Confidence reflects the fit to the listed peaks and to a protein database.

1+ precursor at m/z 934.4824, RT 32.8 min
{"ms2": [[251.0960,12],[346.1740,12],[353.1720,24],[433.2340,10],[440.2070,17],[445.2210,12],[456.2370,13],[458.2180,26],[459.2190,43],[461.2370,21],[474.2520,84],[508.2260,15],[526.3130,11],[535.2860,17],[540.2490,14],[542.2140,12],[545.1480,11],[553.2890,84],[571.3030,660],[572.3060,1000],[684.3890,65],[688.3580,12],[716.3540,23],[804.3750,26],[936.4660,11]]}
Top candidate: SYIPLVEN
Confidence in the match: uncertain, 60%
Alternatives: SYLPGVGEL - outside chance, 30%
The evidence is split between these peptides.
Measured neutral mass: 933.475 Da
Ion assignments (best match): {"474.2520": "y4", "571.3030": "y5 +P", "684.3890": "y6 +I", "251.0960": "b2 +SY", "461.2370": "b4 +IP", "456.2370": "y4-H2O", "553.2890": "y5-H2O", "433.2340": "a4"}

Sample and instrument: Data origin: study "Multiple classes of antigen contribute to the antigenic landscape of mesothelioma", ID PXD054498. The sample comes from Homo sapiens. Pleural effusion cells lysed; HLA class I complexes immunoprecipitated with W6/32 on Protein A resin, eluted with 10% acetic acid, filtered through a 5 kDa cutoff; Evosep One Whisper 20 SPD, timsTOF Pro 2 DDA with iRT peptides. The peptides went into the measurement without being digested by a protease. The measurements were made on Bruker Daltonics timsTOF series.